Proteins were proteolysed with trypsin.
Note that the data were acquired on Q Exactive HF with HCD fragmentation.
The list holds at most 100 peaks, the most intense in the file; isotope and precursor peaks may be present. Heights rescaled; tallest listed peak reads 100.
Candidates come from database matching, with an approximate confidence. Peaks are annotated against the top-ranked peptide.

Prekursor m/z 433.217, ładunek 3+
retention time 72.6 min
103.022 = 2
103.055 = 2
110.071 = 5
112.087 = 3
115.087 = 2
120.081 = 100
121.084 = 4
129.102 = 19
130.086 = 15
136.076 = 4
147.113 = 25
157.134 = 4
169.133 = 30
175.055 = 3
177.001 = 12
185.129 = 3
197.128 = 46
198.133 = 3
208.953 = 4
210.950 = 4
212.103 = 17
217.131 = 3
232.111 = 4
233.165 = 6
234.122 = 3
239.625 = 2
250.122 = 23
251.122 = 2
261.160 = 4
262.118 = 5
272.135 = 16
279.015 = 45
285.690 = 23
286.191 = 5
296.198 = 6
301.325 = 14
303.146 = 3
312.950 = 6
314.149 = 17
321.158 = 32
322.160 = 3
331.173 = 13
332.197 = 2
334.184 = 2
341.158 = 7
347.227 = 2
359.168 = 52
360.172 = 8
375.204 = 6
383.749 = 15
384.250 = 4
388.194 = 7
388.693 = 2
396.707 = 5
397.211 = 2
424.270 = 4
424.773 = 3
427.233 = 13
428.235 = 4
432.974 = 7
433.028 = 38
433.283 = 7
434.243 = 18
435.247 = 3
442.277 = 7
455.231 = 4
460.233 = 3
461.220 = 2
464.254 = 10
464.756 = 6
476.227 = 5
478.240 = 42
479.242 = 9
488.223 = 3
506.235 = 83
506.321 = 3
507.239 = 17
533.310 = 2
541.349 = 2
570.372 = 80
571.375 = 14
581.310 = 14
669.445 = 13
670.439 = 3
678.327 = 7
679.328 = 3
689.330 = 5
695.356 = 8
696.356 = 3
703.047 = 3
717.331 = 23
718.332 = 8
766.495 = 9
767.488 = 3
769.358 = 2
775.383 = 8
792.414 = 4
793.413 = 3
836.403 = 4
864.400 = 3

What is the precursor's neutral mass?
1296.629 Da, where the mass equals 3 times (m/z − 1.00728).

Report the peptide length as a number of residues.
11 residues long.

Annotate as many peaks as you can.
112.087 immonium R-NH3 | 120.081 immonium F | 121.084 immonium F isotope | 129.102 y1-H2O | 130.086 y1-NH3 | 147.113 y1 | 157.134 internal LA-CO | 175.055 internal AC | 185.129 internal LA | 212.103 internal PN | 232.111 y2-H2O | 233.165 internal FL-CO | 234.122 internal NF-CO | 250.122 y2 | 261.160 internal FL | 262.118 internal NF | 272.135 b2 | 303.146 y3-H2O | 321.158 y3 | 322.160 y3 isotope | 331.173 a3 | 332.197 internal FLA | 341.158 b3-H2O | 359.168 b3 | 360.172 b3 isotope | 375.204 internal NFL | 388.194 y7-NH3++ | 388.693 y7-NH3++ isotope | 396.707 y7++ | 397.211 y7++ isotope | 478.240 a4 | 479.242 a4 isotope | 488.223 b4-H2O | 506.235 b4 | 507.239 b4 isotope | 581.310 y5 | 678.327 y6-NH3 | 679.328 y6-NH3 isotope | 695.356 y6 | 696.356 y6 isotope | 717.331 b6 | 718.332 b6 isotope | 775.383 y7-NH3 | 792.414 y7 | 793.413 y7 isotope | 836.403 a7 | 864.400 b7

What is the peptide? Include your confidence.
RDSFPNFLACK
Match probability: 99%

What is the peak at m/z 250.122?
At m/z 250.122: y2, corresponding to the last 2 residues (CK), charge 1+.